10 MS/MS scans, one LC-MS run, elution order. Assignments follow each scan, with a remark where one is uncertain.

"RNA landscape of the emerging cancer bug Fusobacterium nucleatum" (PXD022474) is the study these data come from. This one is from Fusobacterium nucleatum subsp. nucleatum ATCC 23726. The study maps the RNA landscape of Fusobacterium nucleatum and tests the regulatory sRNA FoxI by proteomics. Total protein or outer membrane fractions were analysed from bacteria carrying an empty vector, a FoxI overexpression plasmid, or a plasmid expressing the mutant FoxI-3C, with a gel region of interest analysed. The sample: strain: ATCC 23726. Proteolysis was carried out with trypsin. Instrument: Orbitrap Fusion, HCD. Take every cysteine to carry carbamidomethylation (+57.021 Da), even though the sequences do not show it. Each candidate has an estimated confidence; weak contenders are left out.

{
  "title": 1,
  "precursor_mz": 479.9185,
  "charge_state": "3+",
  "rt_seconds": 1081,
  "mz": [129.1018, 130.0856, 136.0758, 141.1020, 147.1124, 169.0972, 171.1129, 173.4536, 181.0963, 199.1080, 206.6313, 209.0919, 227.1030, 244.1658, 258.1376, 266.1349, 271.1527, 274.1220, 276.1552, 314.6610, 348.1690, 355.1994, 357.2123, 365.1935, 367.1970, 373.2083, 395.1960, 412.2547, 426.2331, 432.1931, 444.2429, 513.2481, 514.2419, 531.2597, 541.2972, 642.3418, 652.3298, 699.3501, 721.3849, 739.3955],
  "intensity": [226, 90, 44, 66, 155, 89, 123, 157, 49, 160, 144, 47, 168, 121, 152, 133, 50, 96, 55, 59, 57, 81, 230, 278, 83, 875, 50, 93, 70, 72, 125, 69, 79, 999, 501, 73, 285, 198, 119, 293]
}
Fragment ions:
147.1124,y1
276.1552,y2
373.2083,y3
444.2429,y4
541.2972,y5
271.1527,y5++
642.3418,y6
739.3955,y7
531.2597,b4
266.1349,b4++
314.6610,b5++
699.3501,b6
129.1018,y1-H2O
130.0856,y1-NH3
355.1994,y3-H2O
426.2331,y4-H2O
721.3849,y7-H2O
513.2481,b4-H2O
141.1020,PA-CO internal
169.0972,PA internal
171.1129,PT-CO internal
181.0963,PT-H2O internal
199.1080,PT internal
209.0919,PE-H2O internal
227.1030,PE internal
367.1970,PAPT internal
Peptide call: [Carbamyl]-KEVMPAPTPAPEK
Assignment confidence: very low, 30%

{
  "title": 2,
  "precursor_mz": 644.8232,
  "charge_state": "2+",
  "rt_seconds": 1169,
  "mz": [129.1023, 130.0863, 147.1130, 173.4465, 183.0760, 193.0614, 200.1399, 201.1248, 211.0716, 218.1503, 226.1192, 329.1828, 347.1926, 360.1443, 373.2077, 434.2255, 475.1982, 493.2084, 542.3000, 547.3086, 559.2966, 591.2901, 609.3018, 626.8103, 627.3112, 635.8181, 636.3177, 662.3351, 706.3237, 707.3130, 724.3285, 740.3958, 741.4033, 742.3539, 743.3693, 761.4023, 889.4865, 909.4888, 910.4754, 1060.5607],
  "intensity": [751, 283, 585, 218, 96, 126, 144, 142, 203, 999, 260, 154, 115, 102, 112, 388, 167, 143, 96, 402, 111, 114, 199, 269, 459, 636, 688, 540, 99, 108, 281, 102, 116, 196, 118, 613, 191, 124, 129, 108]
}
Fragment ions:
147.1130,y1
218.1503,y2
347.1926,y3
434.2255,y4
547.3086,y5
662.3351,y6
761.4023,y7
1060.5607,y10
559.2966,y11++
627.3112,b6
129.1023,y1-H2O
130.0863,y1-NH3
200.1399,y2-H2O
201.1248,y2-NH3
329.1828,y3-H2O
211.0716,b2-H2O
609.3018,b6-H2O
724.3285,b7-H2O
635.8181,parent-H2O++
636.3177,parent-H2O++ M+1
Peptide call: [Acetyl]-EGGNKVDISEAK
Assignment confidence: high, 90%

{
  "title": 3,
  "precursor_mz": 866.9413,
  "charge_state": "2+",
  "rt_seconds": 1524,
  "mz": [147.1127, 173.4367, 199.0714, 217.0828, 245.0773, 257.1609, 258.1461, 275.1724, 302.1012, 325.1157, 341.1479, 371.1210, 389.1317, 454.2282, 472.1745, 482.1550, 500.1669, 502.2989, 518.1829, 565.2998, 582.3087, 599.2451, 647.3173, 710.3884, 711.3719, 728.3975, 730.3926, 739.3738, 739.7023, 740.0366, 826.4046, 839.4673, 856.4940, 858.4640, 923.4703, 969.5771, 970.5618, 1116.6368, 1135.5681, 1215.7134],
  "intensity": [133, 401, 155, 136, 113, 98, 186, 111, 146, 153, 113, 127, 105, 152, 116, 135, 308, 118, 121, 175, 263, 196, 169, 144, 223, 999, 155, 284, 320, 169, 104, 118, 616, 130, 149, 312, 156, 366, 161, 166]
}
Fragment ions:
147.1127,y1
275.1724,y2
502.2989,y4
728.3975,y6
856.4940,y7
969.5771,y8
1116.6368,y9
1215.7134,y10
730.3926,y12++
217.0828,b2
389.1317,b4
257.1609,y2-H2O
258.1461,y2-NH3
710.3884,y6-H2O
711.3719,y6-NH3
839.4673,y7-NH3
199.0714,b2-H2O
371.1210,b4-H2O
500.1669,b5-H2O
245.0773,N[Deamidated]E internal
302.1012,GN[Deamidated]E internal
341.1479,PEN internal
454.2282,PENL internal
Peptide call: ESGN[Deamidated]EVFIKPENLQK
Assignment confidence: very high, 99%

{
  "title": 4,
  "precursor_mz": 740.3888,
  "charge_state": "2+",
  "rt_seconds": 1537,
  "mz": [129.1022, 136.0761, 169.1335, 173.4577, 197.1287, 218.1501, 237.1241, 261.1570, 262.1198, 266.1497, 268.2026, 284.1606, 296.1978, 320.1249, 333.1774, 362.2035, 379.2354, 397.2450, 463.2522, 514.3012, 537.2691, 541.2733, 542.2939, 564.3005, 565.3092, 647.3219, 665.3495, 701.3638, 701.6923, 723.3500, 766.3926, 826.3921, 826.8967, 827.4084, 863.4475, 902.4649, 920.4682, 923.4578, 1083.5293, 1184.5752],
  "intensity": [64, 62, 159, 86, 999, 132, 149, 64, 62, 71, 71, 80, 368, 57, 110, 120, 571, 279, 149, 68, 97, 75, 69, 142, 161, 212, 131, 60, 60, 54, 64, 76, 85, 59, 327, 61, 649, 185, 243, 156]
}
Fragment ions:
261.1570,y3
362.2035,y4
463.2522,y5
564.3005,y6
665.3495,y7
333.1774,y7++
766.3926,y8
863.4475,y9
920.4682,y10
1083.5293,y11
1184.5752,y12
197.1287,b2
296.1978,b3
397.2450,b4
129.1022,y1-H2O
902.4649,y10-H2O
379.2354,b4-H2O
542.2939,b5-H2O
169.1335,a2
268.2026,a3
136.0761,Imm-Y
Peptide call: [Delta:H(2)C(2)]-IGVTYGPTTTTTGGK
Assignment confidence: high, 90%

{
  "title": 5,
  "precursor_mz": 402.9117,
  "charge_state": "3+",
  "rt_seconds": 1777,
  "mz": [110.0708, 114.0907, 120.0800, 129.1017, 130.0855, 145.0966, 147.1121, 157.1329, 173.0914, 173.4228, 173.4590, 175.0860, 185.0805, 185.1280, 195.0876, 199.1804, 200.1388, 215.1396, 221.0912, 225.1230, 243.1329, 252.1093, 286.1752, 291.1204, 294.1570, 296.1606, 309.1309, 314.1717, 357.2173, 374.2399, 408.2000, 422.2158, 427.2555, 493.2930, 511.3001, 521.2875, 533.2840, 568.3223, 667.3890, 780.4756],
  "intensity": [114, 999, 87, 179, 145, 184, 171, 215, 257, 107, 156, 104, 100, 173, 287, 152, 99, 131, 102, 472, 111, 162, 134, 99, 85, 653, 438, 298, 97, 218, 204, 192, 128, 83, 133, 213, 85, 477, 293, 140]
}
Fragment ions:
147.1121,y1
374.2399,y3
511.3001,y4
568.3223,y5
667.3890,y6
780.4756,y7
243.1329,b2
314.1717,b3
427.2555,b4
129.1017,y1-H2O
130.0855,y1-NH3
357.2173,y3-NH3
225.1230,b2-H2O
296.1606,b3-H2O
114.0907,a1
215.1396,a2
286.1752,a3
145.0966,TA-CO internal
157.1329,AL-CO internal
173.0914,TA internal
185.1280,AL internal
195.0876,GH internal
252.1093,HN internal
294.1570,VGH internal
309.1309,GHN internal
408.2000,VGHN internal
422.2158,GHNI internal
110.0708,Imm-H
Peptide call: [Acetyl]-VTALLVGHNIK
Assignment confidence: high, 90%

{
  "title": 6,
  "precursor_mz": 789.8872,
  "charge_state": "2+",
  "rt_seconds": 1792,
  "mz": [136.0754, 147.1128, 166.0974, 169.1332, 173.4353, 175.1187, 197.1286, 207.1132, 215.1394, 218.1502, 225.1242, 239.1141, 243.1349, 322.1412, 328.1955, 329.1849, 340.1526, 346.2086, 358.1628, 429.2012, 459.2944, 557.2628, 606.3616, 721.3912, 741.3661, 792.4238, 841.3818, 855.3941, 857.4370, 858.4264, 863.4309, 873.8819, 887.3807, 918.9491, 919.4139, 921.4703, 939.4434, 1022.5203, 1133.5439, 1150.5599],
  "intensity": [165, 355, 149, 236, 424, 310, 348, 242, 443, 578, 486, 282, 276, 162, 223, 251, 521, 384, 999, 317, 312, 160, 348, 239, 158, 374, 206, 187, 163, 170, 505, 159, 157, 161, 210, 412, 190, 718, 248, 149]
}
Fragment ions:
147.1128,y1
218.1502,y2
346.2086,y3
459.2944,y4
606.3616,y5
721.3912,y6
792.4238,y7
921.4703,y8
1022.5203,y9
243.1349,b2
358.1628,b3
429.2012,b4
557.2628,b5
329.1849,y3-NH3
1133.5439,y10-NH3
225.1242,b2-H2O
340.1526,b3-H2O
215.1394,a2
Peptide call: [Acetyl]-LSDAQTEADFLQAK
Assignment confidence: high, 90%

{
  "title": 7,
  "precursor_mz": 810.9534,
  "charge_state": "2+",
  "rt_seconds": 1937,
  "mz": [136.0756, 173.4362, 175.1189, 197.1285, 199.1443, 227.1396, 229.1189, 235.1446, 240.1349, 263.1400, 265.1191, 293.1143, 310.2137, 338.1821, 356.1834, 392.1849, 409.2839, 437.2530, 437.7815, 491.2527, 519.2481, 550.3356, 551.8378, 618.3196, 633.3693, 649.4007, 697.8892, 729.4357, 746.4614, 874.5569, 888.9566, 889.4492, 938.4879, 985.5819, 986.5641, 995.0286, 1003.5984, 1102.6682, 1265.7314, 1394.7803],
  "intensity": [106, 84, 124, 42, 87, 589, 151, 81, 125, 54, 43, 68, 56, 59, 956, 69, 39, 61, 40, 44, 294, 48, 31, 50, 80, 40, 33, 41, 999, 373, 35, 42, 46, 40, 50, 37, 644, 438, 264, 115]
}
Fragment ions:
175.1189,y1
338.1821,y2
437.2530,y3
550.3356,y4
649.4007,y5
746.4614,y6
874.5569,y7
437.7815,y7++
1003.5984,y8
1102.6682,y9
551.8378,y9++
1265.7314,y10
633.3693,y10++
1394.7803,y11
697.8892,y11++
227.1396,b2
356.1834,b3
519.2481,b4
618.3196,b5
729.4357,y6-NH3
985.5819,y8-H2O
986.5641,y8-NH3
199.1443,a2
491.2527,a4
197.1285,PV internal
229.1189,VE internal
235.1446,YV-CO internal
263.1400,YV internal
265.1191,EY-CO internal
293.1143,EY internal
310.2137,PVI internal
392.1849,VEY internal
409.2839,PVIV internal
136.0756,Imm-Y
Peptide call: [Formyl]-VVEYVEKPVIVYR
Assignment confidence: high, 90%

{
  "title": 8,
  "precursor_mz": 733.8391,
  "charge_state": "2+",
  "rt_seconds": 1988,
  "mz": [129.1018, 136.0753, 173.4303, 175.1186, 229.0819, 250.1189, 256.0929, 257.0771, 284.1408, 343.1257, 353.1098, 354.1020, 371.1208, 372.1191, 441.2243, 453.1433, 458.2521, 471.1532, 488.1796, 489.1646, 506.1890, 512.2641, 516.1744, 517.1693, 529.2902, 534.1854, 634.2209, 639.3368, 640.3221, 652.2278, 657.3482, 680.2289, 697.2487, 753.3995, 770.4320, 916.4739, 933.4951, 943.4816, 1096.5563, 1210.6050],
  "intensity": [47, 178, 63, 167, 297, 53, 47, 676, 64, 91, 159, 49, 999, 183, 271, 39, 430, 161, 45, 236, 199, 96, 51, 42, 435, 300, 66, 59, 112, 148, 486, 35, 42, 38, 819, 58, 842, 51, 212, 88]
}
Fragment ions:
175.1186,y1
458.2521,y3
529.2902,y4
657.3482,y5
770.4320,y6
933.4951,y7
1096.5563,y8
1210.6050,y9
257.0771,b2
371.1208,b3
534.1854,b4
697.2487,b5
441.2243,y3-NH3
512.2641,y4-NH3
640.3221,y5-NH3
753.3995,y6-NH3
916.4739,y7-NH3
353.1098,b3-H2O
516.1744,b4-H2O
229.0819,a2
343.1257,a3
506.1890,a4
284.1408,PW internal
136.0753,Imm-Y
Peptide call: [Delta:H(2)C(2)]-DDNYYLQAPWR
Assignment confidence: high, 85%

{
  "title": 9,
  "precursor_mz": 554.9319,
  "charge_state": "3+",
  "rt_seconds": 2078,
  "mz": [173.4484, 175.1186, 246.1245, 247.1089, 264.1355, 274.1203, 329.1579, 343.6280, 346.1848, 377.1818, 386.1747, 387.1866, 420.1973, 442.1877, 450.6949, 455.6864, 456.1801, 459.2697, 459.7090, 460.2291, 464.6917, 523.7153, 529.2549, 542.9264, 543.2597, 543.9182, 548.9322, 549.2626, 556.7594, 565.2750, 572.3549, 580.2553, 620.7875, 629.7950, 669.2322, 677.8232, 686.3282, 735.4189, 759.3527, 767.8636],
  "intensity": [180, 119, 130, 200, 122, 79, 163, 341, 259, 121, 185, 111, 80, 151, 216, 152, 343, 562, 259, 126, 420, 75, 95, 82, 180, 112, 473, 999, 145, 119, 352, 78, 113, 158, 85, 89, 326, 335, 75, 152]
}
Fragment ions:
175.1186,y1
346.1848,y3
459.2697,y4
572.3549,y5
735.4189,y6
629.7950,y10++
420.1973,y10+++
686.3282,y11++
767.8636,y12++
329.1579,y3-NH3
620.7875,y10-H2O++
677.8232,y11-NH3++
759.3527,y12-NH3++
274.1203,b2-H2O
264.1355,a2
548.9322,parent-H2O+++
549.2626,parent-NH3+++
Peptide call: QYIENIEYLLNGR, carrying a calcium ion in place of two protons (+37.947 Da) at an undetermined site
Assignment confidence: high, 90%

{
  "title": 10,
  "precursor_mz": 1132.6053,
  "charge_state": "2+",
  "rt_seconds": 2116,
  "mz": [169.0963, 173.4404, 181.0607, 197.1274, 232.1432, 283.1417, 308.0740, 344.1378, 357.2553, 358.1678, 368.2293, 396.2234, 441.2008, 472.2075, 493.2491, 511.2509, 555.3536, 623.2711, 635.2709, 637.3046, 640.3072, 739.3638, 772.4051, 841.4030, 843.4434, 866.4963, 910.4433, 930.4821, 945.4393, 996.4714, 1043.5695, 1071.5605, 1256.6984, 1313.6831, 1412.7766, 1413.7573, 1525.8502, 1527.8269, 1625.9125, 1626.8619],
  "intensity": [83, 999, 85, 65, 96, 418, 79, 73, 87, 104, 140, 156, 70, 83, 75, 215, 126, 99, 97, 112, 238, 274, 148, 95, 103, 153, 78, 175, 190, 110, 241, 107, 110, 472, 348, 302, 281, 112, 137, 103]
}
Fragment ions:
232.1432,y2
772.4051,y8
843.4434,y9
930.4821,y10
1043.5695,y11
1313.6831,y14
1412.7766,y15
1525.8502,y16
169.0963,b2
283.1417,b3
396.2234,b4
511.2509,b5
739.3638,b7
493.2491,b5-H2O
623.2711,b6-NH3
368.2293,a4
472.2075,NIDE internal
Peptide call: PANIDEVIVGNVLSAGQAQGVGR
Assignment confidence: very high, 99%